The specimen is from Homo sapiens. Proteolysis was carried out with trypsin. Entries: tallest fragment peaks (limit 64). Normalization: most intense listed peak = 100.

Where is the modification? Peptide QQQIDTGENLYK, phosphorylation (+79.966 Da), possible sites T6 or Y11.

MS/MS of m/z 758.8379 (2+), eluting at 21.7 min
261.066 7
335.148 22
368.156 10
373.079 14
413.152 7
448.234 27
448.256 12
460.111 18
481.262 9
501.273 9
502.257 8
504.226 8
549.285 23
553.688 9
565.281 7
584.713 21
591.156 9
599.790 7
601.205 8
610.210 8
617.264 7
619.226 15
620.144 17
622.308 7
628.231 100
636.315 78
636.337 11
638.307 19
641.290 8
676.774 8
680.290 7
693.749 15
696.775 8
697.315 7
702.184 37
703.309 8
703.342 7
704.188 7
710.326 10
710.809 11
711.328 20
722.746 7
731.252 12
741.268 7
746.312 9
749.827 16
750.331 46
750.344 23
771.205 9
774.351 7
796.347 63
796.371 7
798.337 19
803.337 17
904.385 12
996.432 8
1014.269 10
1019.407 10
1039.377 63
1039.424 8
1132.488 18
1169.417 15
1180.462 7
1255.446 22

With the modification at Y11, the peptide reads QQQIDTGENLY[Phospho]K. The modification must be on Y11, not on T6, to fit y4 at 617.264, y5 at 746.312 and y6 at 803.337.

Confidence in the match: confident
Fragment assignments: 750.331 = p-NH3^2; 1132.488 = y9; 803.337 = y6; 749.827 = p-H2O^2; 904.385 = y7; 368.156 = b3-NH3; 1019.407 = y8; 746.312 = y5; 996.432 = b9-H2O; 697.315 = b6-NH3; 617.264 = y4